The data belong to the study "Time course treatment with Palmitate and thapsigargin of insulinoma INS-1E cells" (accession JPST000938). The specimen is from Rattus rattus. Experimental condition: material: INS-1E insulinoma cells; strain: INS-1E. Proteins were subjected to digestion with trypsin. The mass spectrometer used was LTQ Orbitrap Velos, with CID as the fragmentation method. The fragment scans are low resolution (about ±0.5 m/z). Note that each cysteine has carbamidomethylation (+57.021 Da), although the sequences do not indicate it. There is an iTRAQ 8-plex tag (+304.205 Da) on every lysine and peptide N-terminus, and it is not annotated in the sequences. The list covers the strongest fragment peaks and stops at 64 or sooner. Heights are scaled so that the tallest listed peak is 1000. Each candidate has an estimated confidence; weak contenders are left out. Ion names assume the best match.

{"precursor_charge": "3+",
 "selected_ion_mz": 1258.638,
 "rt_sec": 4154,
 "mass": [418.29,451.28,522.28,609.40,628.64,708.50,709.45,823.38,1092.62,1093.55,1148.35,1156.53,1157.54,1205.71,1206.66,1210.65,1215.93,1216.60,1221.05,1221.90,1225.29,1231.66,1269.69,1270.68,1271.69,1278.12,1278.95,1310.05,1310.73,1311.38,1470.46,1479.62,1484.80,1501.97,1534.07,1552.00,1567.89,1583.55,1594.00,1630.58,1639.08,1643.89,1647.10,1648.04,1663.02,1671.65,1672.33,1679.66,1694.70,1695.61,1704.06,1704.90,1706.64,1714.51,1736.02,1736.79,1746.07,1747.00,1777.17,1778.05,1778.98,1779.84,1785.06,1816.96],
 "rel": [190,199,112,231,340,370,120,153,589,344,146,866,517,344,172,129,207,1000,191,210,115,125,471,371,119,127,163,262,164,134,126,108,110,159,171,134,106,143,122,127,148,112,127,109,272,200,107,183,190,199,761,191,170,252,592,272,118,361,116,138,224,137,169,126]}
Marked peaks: {"451.28": "y1", "522.28": "y2", "609.40": "y3", "708.50": "y4", "823.38": "y5", "628.64": "y6++", "1484.80": "y8", "1778.98": "y10", "1148.35": "y14++", "1310.05": "y17++", "418.29": "b1", "1156.53": "b8", "1269.69": "b9", "1534.07": "b21++", "1583.55": "b22++", "709.45": "y4 13C", "1157.54": "b8 13C", "1270.68": "b9 13C", "1779.84": "y10 13C"}
Putative IDs:
* LM(+15.99)SSNSTDLPLNIECFM(+15.99)NDKDVSAK, 99%
Mods: oxidation on M2 and oxidation on M17
Molecular formula: C139[13C]21H265N40[15N]3O54S3
Share of listed intensity explained: 34%
Cleavages seen: 12 of 24
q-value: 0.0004
Protein: Heat shock protein 105 kDa (Hsph1, Q66HA8)
Position in protein: 276-300
Precursor neutral mass: 3772.892 Da
Order not fixed by the main ion series: M2-D8, P10-L11, N12-C15, F16-M17, N18-D19